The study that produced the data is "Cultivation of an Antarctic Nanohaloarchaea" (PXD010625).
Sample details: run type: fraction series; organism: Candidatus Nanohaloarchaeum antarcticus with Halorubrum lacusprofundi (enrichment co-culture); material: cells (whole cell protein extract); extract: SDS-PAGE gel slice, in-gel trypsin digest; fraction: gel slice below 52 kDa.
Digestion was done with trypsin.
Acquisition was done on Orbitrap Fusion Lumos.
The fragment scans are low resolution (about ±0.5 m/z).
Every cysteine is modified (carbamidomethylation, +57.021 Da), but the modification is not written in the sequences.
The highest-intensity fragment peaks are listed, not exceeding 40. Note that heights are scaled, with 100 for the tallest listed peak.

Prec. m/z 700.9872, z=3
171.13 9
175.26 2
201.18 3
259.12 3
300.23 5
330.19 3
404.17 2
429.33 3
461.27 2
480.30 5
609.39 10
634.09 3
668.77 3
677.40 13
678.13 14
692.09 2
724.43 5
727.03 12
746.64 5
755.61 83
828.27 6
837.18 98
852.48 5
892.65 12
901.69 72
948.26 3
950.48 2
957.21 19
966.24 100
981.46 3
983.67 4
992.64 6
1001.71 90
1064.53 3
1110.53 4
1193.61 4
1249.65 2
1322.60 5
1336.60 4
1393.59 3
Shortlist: {"VAEEYGVSREEQDEYAAR": "confident"}
Mods: none; Matched intensity: 89%; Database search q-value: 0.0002; Residues whose order the peaks leave open: Y15-A17
Peak identities: 171.13 b2; 175.26 y1; 300.23 b3; 429.33 b4; 480.30 y4; 609.39 y5; 634.09 y10++; 677.40 y11++; 724.43 y6; 727.03 y12++; 755.61 y13++; 837.18 y14++; 852.48 y7; 892.65 y15-H2O++; 901.69 y15++; 957.21 y16-H2O++; 966.24 y16++; 981.46 y8; 992.64 y17-H2O++; 1001.71 y17++; 1110.53 y9; 1249.65 b11; 1336.60 y11-NH3